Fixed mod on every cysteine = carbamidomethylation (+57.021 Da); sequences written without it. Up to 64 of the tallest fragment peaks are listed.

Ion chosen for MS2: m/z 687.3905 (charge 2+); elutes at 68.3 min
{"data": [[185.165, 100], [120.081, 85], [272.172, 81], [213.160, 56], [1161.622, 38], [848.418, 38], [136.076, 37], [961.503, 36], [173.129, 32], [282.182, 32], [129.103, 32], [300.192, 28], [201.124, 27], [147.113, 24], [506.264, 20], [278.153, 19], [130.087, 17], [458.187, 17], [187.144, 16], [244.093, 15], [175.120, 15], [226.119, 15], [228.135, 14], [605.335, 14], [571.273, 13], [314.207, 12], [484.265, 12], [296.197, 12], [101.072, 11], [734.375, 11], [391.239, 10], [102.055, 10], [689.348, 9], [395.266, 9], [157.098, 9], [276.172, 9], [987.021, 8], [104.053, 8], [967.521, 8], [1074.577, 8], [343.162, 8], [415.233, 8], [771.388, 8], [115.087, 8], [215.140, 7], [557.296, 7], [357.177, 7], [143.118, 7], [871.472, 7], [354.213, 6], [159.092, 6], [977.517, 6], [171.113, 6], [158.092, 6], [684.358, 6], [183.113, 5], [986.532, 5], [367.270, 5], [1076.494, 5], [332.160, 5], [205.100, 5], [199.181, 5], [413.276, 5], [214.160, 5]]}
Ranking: {"VLSLLNEVDIMK": "99%"}
Monoisotopic mass: 1372.7636 Da
Matched intensity: 59%
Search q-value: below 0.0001
Neutral mass: 1372.766 Da
Residues the ladder does not order: V1-L2
Fragment matches: 102.055 [Imm-E] | 104.053 [Imm-M] | 129.103 [y1-H2O] | 130.087 [y1-NH3] | 147.113 [y1] | 173.129 [internal-LS-CO] | 183.113 [internal-LS-H2O] | 185.165 [a2] | 201.124 [internal-LS] | 213.160 [b2] | 228.135 [internal-LN] | 244.093 [internal-NE] | 278.153 [y2] | 282.182 [b3-H2O] | 296.197 [internal-LSL-H2O] | 300.192 [b3] | 314.207 [internal-LSL] | 343.162 [internal-NEV] | 357.177 [internal-LNE] | 391.239 [y3] | 395.266 [b4-H2O] | 413.276 [b4] | 458.187 [internal-NEVD] | 506.264 [y4] | 605.335 [y5] | 734.375 [y6] | 848.418 [y7] | 961.503 [y8] | 1161.622 [y10]

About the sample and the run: Enzyme: trypsin. Ions fragmented via HCD.